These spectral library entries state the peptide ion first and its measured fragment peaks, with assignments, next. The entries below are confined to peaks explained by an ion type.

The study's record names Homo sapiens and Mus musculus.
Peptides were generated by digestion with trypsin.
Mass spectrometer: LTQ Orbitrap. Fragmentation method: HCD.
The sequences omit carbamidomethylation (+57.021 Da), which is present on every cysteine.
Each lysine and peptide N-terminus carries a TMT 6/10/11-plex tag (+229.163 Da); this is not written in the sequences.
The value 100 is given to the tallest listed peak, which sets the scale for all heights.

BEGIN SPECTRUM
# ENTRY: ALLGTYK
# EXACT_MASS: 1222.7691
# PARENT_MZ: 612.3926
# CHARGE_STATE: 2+
Product m/z Abund       label
===================================
923.577     22.8        y6
810.493     31.7        y5
697.409     51.9        y4
685.446     18.6        b5
657.452     8.8         a5
640.388     13.0        y3
584.399     20.6        b4
539.340     21.7        y2
527.377     31.5        b3
414.293     54.5        b2
386.298     14.4        a2
376.277     34.7        y1
301.208     48.2        b1
273.212     19.6        a1
230.170     100.0       whole tag
136.076     11.6        imm. Y
END SPECTRUM
Posterior probability: 99%

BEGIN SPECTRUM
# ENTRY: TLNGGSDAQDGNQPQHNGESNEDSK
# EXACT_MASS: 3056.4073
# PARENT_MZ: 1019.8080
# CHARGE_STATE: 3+
Product m/z Abund       label
===================================
1360.631    13.7        b12 isotope
1359.630    11.2        b12
1209.559    17.0        y9 isotope
1208.556    15.1        y9
1191.534    7.5         y9-NH3
1189.569    18.8        b10 isotope
1188.565    16.8        b10
1171.544    7.0         b10-NH3
1094.513    19.7        y8
1073.540    12.0        b9
945.482     21.1        b8
908.450     21.8        y6
874.445     77.9        b7
857.424     9.5         b7-NH3
856.434     7.3         b7-H2O
821.419     8.2         y5
759.418     12.7        b6
731.424     9.4         a6
707.376     8.9         y4
672.387     17.5        b5
615.365     12.5        b4
578.334     18.1        y3
558.344     25.9        b3
463.307     85.9        y2
444.301     25.6        b2
416.307     9.0         a2
376.275     23.9        y1
331.217     40.4        b1
303.223     17.6        a1
252.109     18.4        int. HN
230.170     100.0       whole tag
226.118     13.0        int. QP
172.071     7.0         int. NG
110.071     44.5        imm. H
END SPECTRUM
Posterior probability: 99%

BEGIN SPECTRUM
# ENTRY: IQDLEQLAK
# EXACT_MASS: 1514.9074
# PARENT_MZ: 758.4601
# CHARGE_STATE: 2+
Product m/z Abund       label
===================================
1173.665    6.7         y8
1140.643    8.1         b8
1069.607    12.1        b7
1045.608    6.4         y7
956.522     27.6        b6
930.580     9.6         y6
928.523     7.0         a6
828.464     25.7        b5
817.496     10.1        y5
800.468     10.3        y5-NH3
699.422     14.0        b4
688.454     9.1         y4
671.428     8.2         y4-NH3
586.339     63.2        b3
560.396     13.6        y3
471.312     10.2        b2
447.312     21.8        y2
376.275     25.1        y1
343.254     21.2        b1
315.259     20.6        a1
244.092     5.9         int. QD
230.170     100.0       whole tag
END SPECTRUM
Posterior probability: 99%

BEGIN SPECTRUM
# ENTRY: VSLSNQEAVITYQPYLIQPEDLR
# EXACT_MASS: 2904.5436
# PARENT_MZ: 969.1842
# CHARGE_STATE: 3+
Product m/z Abund       label
===================================
1244.668    73.4        y10 isotope
1243.665    49.6        y10
1157.634    22.1        b9
1058.566    68.6        b8
987.529     51.0        b7
870.465     16.3        y7
858.487     35.4        b6
730.428     37.2        b5
629.324     27.1        y5
616.386     39.5        b4
529.354     56.7        b3
416.271     20.1        b2
374.207     29.9        int. PYL
342.130     14.9        int. PED
329.238     18.8        b1
288.203     100.0       y2
261.123     42.6        int. PY
233.128     34.9        int. PY-CO
230.170     36.0        whole tag
201.087     13.7        int. EA
175.119     38.6        y1
136.076     40.6        imm. Y
END SPECTRUM
Posterior probability: 99%